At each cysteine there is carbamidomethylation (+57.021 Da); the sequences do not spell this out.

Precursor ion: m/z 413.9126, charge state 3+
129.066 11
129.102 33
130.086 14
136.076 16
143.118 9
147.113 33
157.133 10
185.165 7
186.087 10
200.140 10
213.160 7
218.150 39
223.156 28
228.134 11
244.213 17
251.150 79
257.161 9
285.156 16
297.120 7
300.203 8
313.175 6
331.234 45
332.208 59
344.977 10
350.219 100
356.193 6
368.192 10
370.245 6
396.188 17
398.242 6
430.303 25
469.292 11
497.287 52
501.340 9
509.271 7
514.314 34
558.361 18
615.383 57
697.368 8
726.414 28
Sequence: HLVFQGGAVLAK [0.99]
Mods: none; Molecular formula: C58H94N16O14; Monoisotopic mass: 1238.7135 Da; Precursor error: +2.0 ppm; Cleavages seen: 10 of 11; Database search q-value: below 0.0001; Measured neutral mass: 1238.716 Da; Residues the ladder does not order: H1-L2
Assigned peaks: 147.11 y1+ | 218.15 y2+ | 331.23 y3+ | 430.30 y4+ | 501.34 y5+ | 558.36 y6+ | 615.38 y7+ | 251.15 b2+ | 350.22 b3+ | 497.29 b4+ | 313.18 b5++ | 129.10 y1-H2O+ | 130.09 y1-NH3+ | 200.14 y2-H2O+ | 726.41 y8-NH3+ | 332.21 b3-H2O+ | 223.16 a2+ | 469.29 a4+ | 129.07 GA internal | 185.17 LV-CO internal | 186.09 QG internal | 213.16 LV internal | 228.13 GAV internal | 285.16 GGAV internal

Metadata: In terms of species, the sample is from Entamoeba histolytica HM-1:IMSS. Conditions of this sample: strain: HM-1:IMSS; material: trophozoites; genotype: empty vector (pEhEx-HA mock); treatment: DSP crosslinking; medium: BIS medium; extract: anti-HA co-immunoprecipitation eluate. Protease used: trypsin. For these measurements the instrument was Orbitrap Fusion Lumos.